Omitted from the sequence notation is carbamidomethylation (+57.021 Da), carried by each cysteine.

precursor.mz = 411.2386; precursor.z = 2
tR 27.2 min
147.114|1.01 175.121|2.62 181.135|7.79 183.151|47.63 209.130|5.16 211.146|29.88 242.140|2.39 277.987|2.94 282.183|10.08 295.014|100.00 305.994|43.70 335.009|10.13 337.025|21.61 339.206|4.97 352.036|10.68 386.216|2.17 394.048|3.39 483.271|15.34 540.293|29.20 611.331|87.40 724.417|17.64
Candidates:
1. PLAGPPNR (prob. 0.99)
PTMs: none | Elemental formula: C36H60N12O10 | Precursor error: +8.6 ppm | Share of listed intensity explained: 55% | Bonds covered: 6 of 7 | Taxon: Homo sapiens | Precursor neutral mass: 820.463 Da
Interpreted peaks: 175.12 is y1; 183.15 is a2; 211.15 is b2; 242.14 is y4++; 282.18 is b3; 339.21 is b4; 386.22 is y3; 483.27 is y4; 540.29 is y5; 611.33 is y6; 724.42 is y7

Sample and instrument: The sample under study is from Homo sapiens. Ions fragmented via HCD.